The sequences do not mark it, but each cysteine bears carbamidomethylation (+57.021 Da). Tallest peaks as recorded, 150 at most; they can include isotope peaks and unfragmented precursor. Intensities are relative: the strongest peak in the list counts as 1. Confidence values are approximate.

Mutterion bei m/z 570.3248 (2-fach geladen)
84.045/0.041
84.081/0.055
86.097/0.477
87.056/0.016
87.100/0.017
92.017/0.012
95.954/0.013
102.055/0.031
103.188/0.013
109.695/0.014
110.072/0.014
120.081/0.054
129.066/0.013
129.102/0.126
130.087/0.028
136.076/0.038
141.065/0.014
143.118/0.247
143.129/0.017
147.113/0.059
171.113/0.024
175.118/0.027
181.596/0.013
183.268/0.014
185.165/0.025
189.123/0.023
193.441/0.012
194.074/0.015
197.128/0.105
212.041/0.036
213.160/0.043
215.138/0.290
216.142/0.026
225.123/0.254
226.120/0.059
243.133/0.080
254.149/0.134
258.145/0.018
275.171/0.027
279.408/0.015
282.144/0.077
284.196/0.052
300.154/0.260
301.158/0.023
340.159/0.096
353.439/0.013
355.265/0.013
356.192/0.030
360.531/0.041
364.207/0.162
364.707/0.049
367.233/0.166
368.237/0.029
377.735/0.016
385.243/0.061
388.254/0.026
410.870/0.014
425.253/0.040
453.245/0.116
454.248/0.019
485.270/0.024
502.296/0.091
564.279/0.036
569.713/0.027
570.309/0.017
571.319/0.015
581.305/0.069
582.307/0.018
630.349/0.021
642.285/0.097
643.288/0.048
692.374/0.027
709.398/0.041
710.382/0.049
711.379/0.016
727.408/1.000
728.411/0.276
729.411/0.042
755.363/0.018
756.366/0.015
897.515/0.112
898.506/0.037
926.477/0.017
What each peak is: 147.113 = y1 +K, 275.171 = y2 +Q, 388.254 = y3 +L, 502.296 = y4 +N, 630.349 = y5 +Q, 727.408 = y6 +P, 364.207 = y6^2, 897.515 = y8 +GI, 243.133 = b2 +EL, 300.154 = b3 +G, 129.102 = y1-18, 130.087 = y1-17, 258.145 = y2-17, 485.270 = y4-17, 710.382 = y6-17, 225.123 = b2-18, 282.144 = b3-18, 102.055 = a1, 215.138 = a2, 143.118 = int(LG-28), 171.113 = int(LG), 284.196 = int(LGI), 340.159 = int(PQN), 356.192 = int(QNL), 453.245 = int(IPQN), 581.305 = int(PQNLQ), 84.045 = imm E-18, 84.081 = imm K-17, 86.097 = imm L/I, 87.056 = imm N, 87.100 = imm L/I iso1, 216.142 = a2 iso1, 301.158 = b3 iso1, 364.707 = y6^2 iso1, 454.248 = int(IPQN) iso1, 582.307 = int(PQNLQ) iso1, 728.411 = y6 iso1, 729.411 = y6 iso2
Likeliest peptide: ELGIPQNLQK
Certainty: firm
Modified residues: none
Precursor mass error: +0.4 ppm
Explained intensity: 74%
Bonds covered: 8 of 9
Measured neutral mass: 1138.635 Da
Residues the ladder does not order: E1-L2

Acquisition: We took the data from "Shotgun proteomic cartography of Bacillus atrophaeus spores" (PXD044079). organism=Bacillus atrophaeus ATCC 9372. Experimental condition: strain: ATCC 9372; material: spores; extract: SDS-PAGE single band, trypsin digest. The protease here was trypsin. The instrument in this experiment was Q Exactive HF.